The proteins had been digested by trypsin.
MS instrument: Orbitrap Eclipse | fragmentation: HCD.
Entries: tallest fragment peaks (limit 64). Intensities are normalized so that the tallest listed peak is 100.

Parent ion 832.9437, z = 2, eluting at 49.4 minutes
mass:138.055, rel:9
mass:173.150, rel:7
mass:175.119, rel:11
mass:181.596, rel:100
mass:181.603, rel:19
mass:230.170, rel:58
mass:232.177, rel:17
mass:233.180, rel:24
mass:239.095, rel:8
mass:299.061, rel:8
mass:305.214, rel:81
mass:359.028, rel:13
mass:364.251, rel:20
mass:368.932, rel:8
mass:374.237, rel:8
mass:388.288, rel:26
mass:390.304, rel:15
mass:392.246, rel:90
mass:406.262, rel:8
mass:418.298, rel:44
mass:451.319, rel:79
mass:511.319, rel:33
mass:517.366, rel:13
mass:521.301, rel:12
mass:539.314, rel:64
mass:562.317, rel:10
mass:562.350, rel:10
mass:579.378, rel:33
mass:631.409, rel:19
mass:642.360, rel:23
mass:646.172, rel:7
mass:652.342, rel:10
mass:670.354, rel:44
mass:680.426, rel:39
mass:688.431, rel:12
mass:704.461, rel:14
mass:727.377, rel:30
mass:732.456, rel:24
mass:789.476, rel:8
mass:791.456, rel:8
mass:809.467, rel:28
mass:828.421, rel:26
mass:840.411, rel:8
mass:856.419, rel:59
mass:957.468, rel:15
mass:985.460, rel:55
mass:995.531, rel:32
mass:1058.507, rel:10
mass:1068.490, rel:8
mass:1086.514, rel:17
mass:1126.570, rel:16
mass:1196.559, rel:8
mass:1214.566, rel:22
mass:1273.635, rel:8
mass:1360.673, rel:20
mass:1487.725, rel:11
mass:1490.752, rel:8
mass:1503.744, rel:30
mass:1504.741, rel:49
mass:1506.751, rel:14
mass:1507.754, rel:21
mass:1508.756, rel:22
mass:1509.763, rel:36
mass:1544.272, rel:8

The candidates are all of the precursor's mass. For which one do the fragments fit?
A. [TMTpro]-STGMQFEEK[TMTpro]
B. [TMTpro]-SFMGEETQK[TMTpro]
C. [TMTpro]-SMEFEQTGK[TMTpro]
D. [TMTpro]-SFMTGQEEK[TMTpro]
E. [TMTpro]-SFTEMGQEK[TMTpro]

Answer: B
Number of matched b and y ions: 4 for A, 15 for B, 5 for C, 9 for D and 7 for E.

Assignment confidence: 0.99
Peak assignments: 392.246: b1+; 305.214: whole tag; 451.319: y1+; 539.314: b2+; 856.419: b5+; 985.460: b6+; 670.354: b3+; 680.426: y3+; 579.378: y2+; 511.319: a2+; 995.531: y6+; 727.377: b4+; 809.467: y4+; 828.421: a5+; 642.360: a3+; 1214.566: b8+; 364.251: a1+; 1086.514: b7+; 1126.570: y7+; 957.468: a6+; 521.301: b2-H2O+; 652.342: b3-H2O+; 562.350: y2-NH3+; 1058.507: a7+; 1273.635: y8+; 1068.490: b7-H2O+; 1196.559: b8-H2O+; 791.456: y4-H2O+